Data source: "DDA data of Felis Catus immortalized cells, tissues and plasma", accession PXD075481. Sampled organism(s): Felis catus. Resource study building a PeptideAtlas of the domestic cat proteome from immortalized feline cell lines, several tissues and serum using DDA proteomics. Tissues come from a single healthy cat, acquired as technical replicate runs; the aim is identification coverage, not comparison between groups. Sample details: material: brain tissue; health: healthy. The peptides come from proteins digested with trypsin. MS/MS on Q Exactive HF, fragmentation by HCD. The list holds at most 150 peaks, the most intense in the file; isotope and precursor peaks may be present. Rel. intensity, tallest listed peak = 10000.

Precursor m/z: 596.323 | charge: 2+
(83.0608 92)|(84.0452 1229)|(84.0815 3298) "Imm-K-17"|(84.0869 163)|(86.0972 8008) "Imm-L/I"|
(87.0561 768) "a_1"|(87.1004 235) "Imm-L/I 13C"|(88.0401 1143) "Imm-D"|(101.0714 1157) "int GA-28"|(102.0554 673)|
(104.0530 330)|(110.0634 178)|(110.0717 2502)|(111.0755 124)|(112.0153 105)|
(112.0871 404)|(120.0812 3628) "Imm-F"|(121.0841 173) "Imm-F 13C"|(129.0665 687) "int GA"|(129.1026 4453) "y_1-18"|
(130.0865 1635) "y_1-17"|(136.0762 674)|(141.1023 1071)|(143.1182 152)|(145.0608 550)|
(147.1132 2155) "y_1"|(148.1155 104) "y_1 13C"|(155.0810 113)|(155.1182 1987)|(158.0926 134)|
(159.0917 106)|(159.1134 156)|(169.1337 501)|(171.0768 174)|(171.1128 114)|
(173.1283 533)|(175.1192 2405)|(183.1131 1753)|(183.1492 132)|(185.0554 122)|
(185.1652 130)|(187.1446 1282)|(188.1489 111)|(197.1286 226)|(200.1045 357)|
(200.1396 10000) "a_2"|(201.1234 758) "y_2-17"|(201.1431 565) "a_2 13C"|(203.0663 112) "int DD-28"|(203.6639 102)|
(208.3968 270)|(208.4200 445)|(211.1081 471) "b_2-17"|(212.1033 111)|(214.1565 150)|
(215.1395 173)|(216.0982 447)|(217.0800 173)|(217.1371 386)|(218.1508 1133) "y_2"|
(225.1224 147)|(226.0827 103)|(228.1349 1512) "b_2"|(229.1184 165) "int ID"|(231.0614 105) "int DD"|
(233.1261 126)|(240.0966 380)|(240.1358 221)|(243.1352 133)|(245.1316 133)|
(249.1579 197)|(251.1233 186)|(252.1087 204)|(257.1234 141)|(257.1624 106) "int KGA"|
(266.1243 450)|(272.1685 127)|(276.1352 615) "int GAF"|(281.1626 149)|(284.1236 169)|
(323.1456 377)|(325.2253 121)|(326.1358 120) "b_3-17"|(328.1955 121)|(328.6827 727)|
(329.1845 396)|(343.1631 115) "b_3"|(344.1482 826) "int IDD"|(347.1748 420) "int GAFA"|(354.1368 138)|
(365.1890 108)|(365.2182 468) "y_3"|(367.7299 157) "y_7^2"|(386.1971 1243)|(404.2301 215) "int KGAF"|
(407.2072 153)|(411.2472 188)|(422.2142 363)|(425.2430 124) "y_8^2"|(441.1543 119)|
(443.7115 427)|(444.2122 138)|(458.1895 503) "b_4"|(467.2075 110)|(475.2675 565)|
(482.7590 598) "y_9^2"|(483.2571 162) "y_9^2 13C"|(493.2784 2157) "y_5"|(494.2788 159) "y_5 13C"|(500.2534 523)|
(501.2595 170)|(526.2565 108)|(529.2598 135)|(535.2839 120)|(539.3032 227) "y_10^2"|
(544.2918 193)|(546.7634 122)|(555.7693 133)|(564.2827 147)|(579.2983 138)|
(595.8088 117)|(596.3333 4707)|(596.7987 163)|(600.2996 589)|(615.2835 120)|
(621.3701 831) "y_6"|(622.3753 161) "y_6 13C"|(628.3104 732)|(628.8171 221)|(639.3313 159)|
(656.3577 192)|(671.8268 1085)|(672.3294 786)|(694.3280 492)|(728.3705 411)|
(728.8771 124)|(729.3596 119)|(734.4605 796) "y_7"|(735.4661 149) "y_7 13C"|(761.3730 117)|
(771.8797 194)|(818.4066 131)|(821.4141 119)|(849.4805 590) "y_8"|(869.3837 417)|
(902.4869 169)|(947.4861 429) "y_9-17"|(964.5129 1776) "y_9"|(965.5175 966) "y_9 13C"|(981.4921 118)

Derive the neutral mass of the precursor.
1190.631 Da, the result of (m/z minus 1.00728) times 2.

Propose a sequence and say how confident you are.
NIDDLKGAFAK [99%]

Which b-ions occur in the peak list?
b2, b3 and b4.

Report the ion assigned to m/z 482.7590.
For m/z 482.7590, the assignment is y_9^2: the last 9 residues (DDLKGAFAK), charge 2+.

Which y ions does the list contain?
y1, y2, y3, y5, y6, y7, y8, y9 and y10.

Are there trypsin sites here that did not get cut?
The missed-cleavage count is 1, with no cut after K6.